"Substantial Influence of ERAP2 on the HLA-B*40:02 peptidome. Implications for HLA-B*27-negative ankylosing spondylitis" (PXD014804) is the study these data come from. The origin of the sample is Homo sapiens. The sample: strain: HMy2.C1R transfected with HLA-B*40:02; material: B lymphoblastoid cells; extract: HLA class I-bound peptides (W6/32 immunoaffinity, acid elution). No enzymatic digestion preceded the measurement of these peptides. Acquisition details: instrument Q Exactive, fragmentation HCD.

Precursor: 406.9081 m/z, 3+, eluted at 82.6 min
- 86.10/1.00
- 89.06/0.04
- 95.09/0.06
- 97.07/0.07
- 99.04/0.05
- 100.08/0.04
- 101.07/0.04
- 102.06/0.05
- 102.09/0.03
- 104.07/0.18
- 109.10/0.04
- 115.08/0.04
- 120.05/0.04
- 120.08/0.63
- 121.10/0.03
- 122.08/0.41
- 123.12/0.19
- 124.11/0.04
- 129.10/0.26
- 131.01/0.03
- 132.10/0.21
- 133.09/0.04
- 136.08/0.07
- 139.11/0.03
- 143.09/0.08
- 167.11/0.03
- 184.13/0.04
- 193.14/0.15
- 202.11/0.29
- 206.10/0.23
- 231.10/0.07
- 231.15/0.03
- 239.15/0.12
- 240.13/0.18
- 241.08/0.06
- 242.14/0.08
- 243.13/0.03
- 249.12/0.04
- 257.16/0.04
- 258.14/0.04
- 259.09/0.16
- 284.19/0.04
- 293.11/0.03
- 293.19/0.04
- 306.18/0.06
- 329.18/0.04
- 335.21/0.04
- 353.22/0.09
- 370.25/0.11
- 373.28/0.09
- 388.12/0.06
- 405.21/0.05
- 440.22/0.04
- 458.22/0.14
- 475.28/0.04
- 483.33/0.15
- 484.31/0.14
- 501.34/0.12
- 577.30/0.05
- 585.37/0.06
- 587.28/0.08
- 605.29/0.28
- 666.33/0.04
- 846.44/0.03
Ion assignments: L/I immonium at 86.10; Q immonium at 101.07; E immonium at 102.06; F immonium at 120.08; y1 at 132.10; b2-H2O at 240.13; internal-QK at 257.16; b2 at 258.14; b3 at 329.18; internal-LQK at 370.25; y3 at 373.28; b4-H2O at 440.22; b4 at 458.22; y4-H2O at 483.33; y4-NH3 at 484.31; y4 at 501.34; a5 at 577.30; b5-H2O at 587.28; b5 at 605.29; b7 at 846.44
Top hit: KEAEFLQKLL
Conf.: confident
Elemental formula: C57H95N13O16
Calculated mass: 1217.7020 Da
Intensity explained: 49%
Measured neutral mass: 1217.702 Da